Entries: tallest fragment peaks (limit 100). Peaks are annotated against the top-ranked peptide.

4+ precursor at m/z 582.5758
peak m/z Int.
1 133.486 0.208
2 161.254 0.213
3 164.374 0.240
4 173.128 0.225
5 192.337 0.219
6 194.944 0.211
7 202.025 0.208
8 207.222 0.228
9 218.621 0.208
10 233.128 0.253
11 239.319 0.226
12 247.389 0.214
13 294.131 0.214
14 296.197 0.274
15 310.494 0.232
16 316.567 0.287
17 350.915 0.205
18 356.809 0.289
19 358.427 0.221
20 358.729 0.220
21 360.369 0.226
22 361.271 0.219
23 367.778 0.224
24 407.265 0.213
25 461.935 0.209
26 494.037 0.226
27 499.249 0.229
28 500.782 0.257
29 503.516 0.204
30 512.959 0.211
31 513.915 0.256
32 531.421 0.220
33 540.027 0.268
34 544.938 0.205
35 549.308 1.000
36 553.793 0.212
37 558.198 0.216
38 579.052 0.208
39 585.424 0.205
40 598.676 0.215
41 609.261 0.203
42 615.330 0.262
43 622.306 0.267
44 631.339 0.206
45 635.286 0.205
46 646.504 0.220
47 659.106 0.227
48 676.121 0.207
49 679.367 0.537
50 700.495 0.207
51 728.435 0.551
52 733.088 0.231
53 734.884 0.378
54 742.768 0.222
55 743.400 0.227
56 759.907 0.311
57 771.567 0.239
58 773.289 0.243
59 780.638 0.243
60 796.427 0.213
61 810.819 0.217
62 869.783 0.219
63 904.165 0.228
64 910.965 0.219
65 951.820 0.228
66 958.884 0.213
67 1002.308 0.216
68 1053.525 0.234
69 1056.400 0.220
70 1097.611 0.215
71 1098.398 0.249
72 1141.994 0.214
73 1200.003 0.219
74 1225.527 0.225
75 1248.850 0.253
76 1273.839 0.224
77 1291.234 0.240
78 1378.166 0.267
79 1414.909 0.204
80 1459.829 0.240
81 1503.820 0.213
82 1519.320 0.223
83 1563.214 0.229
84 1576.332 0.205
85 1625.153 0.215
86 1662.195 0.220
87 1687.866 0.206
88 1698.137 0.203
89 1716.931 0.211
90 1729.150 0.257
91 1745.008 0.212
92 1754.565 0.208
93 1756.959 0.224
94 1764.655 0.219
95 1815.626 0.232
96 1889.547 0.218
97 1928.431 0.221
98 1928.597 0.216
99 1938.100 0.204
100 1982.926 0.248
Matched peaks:
y5++ 296.197
y9++ 500.782
y10+ 1097.611
y10++ 549.308
y12++ 679.367
y16+++ 615.330
b6+ 728.435
y13-H2O++ 734.884
Proposed peptide: LKEIPFLEPYPSHANFILAK
Posterior probability: 90%
Calculated mass: 2326.2725 Da | Mass error: +0.7 ppm | Matched intensity: 14% | Backbone bonds with an ion: 6 of 19 | Taxon: Chlamydomonas reinhardtii | Precursor neutral mass: 2326.274 Da | Residues the ladder does not order: L1-I4, P5-F6, L7-E8, P9-Y10, S12-N15, F16-K20

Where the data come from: The sample was sourced from Chlamydomonas reinhardtii. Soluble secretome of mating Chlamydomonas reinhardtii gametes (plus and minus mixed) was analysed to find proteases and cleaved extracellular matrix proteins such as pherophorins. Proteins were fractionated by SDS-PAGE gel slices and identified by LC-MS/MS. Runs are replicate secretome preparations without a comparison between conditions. Experimental condition: material: soluble secretome of mating gametes; extract: SDS-PAGE gel slice, tryptic digest. Proteins were proteolysed with trypsin. The mass spectrometer was Orbitrap Fusion.